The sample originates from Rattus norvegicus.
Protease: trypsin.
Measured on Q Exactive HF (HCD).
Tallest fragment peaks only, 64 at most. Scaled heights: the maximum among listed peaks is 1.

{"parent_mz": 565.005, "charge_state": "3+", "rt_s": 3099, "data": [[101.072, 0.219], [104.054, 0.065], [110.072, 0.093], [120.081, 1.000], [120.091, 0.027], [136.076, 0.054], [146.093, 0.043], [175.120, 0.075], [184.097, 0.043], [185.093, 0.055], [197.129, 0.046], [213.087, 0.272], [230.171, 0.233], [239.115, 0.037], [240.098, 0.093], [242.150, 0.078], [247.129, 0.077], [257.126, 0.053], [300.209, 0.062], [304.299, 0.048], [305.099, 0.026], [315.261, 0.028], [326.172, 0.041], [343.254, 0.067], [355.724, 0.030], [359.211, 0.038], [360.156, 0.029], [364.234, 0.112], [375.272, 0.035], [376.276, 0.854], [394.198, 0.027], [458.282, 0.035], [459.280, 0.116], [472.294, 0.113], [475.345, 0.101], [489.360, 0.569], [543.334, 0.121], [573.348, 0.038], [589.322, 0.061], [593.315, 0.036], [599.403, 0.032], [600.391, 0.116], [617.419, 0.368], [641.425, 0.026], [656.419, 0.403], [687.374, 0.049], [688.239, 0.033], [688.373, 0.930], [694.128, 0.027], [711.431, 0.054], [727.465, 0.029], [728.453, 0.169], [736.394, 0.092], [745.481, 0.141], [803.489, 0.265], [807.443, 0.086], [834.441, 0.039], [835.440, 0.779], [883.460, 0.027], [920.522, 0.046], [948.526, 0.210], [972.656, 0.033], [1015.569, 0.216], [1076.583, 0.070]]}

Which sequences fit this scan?
[TMT6plex]-ELTDFLQQLK[TMT6plex] 0.99

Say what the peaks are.
  101.072 immonium Q
  120.081 immonium F
  230.171 intact tag
  242.150 internal LQ
  257.126 internal QQ
  359.211 b1
  376.276 y1
  472.294 b2
  489.360 y2
  573.348 b3
  600.391 y3-NH3
  617.419 y3
  688.373 b4
  727.465 y4-H2O
  728.453 y4-NH3
  745.481 y4
  807.443 a5
  835.440 b5
  948.526 b6
  1076.583 b7

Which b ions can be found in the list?
b1, b2, b3, b4, b5, b6 and b7.

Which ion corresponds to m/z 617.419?
For m/z 617.419, the assignment is y3: the last 3 residues (QLK), charge 1+.

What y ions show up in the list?
y1, y2, y3 and y4.